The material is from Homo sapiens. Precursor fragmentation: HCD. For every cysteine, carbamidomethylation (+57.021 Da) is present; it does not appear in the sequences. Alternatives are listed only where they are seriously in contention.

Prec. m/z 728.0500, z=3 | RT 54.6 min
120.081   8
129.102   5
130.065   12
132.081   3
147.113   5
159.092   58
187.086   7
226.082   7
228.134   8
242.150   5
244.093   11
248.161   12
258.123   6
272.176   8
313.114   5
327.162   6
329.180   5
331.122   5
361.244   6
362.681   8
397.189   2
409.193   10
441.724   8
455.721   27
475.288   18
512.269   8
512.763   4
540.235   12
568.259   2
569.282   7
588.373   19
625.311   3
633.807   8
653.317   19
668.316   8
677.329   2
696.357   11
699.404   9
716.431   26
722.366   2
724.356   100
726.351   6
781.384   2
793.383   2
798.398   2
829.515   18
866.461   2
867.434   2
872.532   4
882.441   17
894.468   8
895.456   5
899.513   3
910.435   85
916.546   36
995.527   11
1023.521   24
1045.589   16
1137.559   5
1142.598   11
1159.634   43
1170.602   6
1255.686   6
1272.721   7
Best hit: RHDMLAWINESLQLNLTK
Probability correct: 99%
Mods: none
Elemental formula: C96H156N28O28S
Theoretical neutral mass: 2181.1365 Da
Matched intensity: 88%
Protein match: Microtubule-associated protein RP/EB family member 1 (MAPRE1, Q15691)
Protein positions: 17-34
Taxon: Homo sapiens
Residues the ladder does not order: R1-D3
Assigned peaks:
147.113	y1
248.161	y2
361.244	y3
475.288	y4
588.373	y5
716.431	y6
829.515	y7
916.546	y8
1045.589	y9
1159.634	y10
1272.721	y11
409.193	b3
540.235	b4
653.317	b5
327.162	b5^2+
724.356	b6
362.681	b6^2+
910.435	b7
455.721	b7^2+
1023.521	b8
512.269	b8^2+
1137.559	b9
569.282	b9^2+
633.807	b10^2+
677.329	b11^2+
129.102	y1-H2O
699.404	y6-NH3
899.513	y8-NH3
1142.598	y10-NH3
1255.686	y11-NH3
668.316	b11-H2O^2+
696.357	a6
882.441	a7
995.527	a8
226.082	int NE-H2O
228.134	int IN
242.150	int LQ
244.093	int NE
258.123	int AW
313.114	int NES-H2O
329.180	int SLQ
331.122	int NES
159.092	immonium W